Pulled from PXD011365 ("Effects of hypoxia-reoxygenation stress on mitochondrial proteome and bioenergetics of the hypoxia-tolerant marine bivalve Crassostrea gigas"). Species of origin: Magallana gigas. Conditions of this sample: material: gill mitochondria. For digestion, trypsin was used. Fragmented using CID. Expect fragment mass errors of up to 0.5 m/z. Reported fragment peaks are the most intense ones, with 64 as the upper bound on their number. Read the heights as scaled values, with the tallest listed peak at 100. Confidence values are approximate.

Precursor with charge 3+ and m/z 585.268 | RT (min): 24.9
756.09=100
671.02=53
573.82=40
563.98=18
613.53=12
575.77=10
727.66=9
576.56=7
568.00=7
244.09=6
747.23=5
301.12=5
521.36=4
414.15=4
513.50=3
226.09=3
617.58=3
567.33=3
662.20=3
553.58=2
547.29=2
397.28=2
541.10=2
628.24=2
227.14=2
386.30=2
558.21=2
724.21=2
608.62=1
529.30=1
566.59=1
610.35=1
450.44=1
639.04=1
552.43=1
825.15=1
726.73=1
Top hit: DQGLDVTKDNM(ox)AM(ox)QR (0.99)
Modified residues: oxidation on M11 and oxidation on M13
Observed mass: 1752.782 Da
Ions assigned: b2-H2O at 226.09 | b2 at 244.09 | b3 at 301.12 | b4 at 414.15 | y8²⁺ at 513.50 | y4 at 521.36 | y9²⁺ at 563.98 | y10²⁺ at 613.53 | y11²⁺ at 671.02 | y12²⁺ at 727.66 | y13²⁺ at 756.09